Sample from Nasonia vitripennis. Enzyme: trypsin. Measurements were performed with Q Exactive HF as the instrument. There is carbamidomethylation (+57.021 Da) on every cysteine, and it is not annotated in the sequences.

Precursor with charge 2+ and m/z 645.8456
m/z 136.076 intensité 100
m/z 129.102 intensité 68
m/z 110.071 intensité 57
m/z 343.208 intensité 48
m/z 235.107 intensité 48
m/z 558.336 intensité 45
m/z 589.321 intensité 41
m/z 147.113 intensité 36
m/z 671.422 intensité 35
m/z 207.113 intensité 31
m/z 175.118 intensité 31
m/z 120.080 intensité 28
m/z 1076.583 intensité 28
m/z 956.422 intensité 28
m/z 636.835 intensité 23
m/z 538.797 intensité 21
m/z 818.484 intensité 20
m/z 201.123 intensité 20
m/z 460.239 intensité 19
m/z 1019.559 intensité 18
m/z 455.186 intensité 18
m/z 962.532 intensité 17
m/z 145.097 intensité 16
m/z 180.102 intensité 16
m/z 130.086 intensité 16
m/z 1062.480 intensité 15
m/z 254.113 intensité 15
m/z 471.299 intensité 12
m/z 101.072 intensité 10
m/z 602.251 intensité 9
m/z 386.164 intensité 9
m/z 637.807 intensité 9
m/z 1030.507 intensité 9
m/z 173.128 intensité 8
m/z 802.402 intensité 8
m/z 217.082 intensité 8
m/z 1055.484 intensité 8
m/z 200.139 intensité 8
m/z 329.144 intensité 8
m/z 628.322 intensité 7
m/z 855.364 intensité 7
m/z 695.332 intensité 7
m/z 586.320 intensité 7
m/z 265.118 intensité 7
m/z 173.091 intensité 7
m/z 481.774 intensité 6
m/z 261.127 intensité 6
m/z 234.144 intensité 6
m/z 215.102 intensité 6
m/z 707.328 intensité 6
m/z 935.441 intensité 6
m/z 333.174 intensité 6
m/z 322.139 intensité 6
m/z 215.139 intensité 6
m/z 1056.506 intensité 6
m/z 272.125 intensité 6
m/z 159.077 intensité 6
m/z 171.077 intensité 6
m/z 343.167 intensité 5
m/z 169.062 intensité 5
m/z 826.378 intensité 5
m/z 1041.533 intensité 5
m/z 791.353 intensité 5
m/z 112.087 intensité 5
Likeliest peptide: (+42.01)-ATGGGSFISKPAR (confidence 99%)
Modified residues: acetylation on the N-terminus
Calculated monoisotopic mass: 1289.6728 Da
Precursor mass error: +3.0 ppm
Backbone bonds with an ion: 11 of 12
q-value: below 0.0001
Observed mass: 1289.677 Da
Explained peaks:
m/z 136.076 intensité 100 <?>
m/z 129.102 intensité 68 <?>
m/z 110.071 intensité 57 <?>
m/z 343.208 intensité 48 <y3+>
m/z 235.107 intensité 48 <?>
m/z 558.336 intensité 45 <y5+>
m/z 589.321 intensité 41 <y12++>
m/z 147.113 intensité 36 <?>
m/z 671.422 intensité 35 <y6+>
m/z 207.113 intensité 31 <?>
m/z 175.118 intensité 31 <y1+>
m/z 120.080 intensité 28 <F immonium>
m/z 1076.583 intensité 28 <y11+>
m/z 956.422 intensité 28 <?>
m/z 636.835 intensité 23 <prec-H2O++>
m/z 538.797 intensité 21 <y11++>
m/z 818.484 intensité 20 <y7+>
m/z 201.123 intensité 20 <?>
m/z 460.239 intensité 19 <?>
m/z 1019.559 intensité 18 <y10+>
m/z 455.186 intensité 18 <b6-H2O+>
m/z 962.532 intensité 17 <y9+>
m/z 145.097 intensité 16 <?>
m/z 180.102 intensité 16 <?>
m/z 130.086 intensité 16 <?>
m/z 1062.480 intensité 15 <?>
m/z 254.113 intensité 15 <b3-H2O+>
m/z 471.299 intensité 12 <y4+>
m/z 101.072 intensité 10 <?>
m/z 602.251 intensité 9 <b7-H2O+>
m/z 386.164 intensité 9 <b5+>
m/z 637.807 intensité 9 <?>
m/z 1030.507 intensité 9 <?>
m/z 173.128 intensité 8 <?>
m/z 802.402 intensité 8 <?>
m/z 217.082 intensité 8 <?>
m/z 1055.484 intensité 8 <?>
m/z 200.139 intensité 8 <?>
m/z 329.144 intensité 8 <b4+>
m/z 628.322 intensité 7 <?>
m/z 855.364 intensité 7 <?>
m/z 695.332 intensité 7 <?>
m/z 586.320 intensité 7 <?>
m/z 265.118 intensité 7 <?>
m/z 173.091 intensité 7 <?>
m/z 481.774 intensité 6 <y9++>
m/z 261.127 intensité 6 <?>
m/z 234.144 intensité 6 <?>
m/z 215.102 intensité 6 <b2+>
m/z 707.328 intensité 6 <?>
m/z 935.441 intensité 6 <?>
m/z 333.174 intensité 6 <?>
m/z 322.139 intensité 6 <?>
m/z 215.139 intensité 6 <?>
m/z 1056.506 intensité 6 <?>
m/z 272.125 intensité 6 <b3+>
m/z 159.077 intensité 6 <?>
m/z 171.077 intensité 6 <?>
m/z 343.167 intensité 5 <?>
m/z 169.062 intensité 5 <?>
m/z 826.378 intensité 5 <?>
m/z 1041.533 intensité 5 <?>
m/z 791.353 intensité 5 <?>
m/z 112.087 intensité 5 <R-NH3 immonium>
Likely also present: YAVTCSQFDAK, charge 2, m/z 645.29; its peaks: y1+ 147.113, b2+ 235.107, y3+ 333.174, y6+ 695.332, y7+ 855.364, y9+ 1055.484